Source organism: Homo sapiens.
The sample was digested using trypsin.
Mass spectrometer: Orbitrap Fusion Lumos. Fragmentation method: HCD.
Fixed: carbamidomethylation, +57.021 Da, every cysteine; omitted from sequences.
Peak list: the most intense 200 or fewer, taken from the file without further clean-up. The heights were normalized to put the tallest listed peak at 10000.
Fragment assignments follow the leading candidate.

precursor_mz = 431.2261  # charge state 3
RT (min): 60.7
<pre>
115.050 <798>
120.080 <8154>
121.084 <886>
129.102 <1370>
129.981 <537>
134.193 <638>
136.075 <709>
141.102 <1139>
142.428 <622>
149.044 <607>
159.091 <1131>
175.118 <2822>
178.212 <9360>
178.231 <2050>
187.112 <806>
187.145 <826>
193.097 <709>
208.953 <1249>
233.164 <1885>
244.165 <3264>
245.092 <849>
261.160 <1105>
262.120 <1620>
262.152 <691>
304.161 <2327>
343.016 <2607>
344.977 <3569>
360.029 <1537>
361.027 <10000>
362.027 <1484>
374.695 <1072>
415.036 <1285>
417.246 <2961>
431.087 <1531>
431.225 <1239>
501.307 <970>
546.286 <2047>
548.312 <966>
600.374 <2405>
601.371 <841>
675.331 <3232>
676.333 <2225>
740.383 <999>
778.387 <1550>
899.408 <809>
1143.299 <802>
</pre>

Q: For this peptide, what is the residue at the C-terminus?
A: Arginine (R)

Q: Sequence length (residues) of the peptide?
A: It contains 9 residues.

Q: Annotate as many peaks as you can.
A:
175.118,y1+
304.161,y2+
417.246,y3+
546.286,y4+
675.331,y5+
262.120,b2+
245.092,b2-NH3+
431.225,parent+++
120.080,Imm-F
121.084,Imm-F 13C
676.333,y5+ 13C

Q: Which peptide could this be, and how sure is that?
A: FNLK[GG]EELER (high)

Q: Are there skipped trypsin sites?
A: None present.

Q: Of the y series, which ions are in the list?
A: y1, y2, y3, y4 and y5.

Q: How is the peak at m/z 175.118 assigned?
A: That's y1+ at m/z 175.118, in other words the last residue (R), charge 1+.

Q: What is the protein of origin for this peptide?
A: Ninein (NIN, Q8N4C6), residues 1638 to 1646.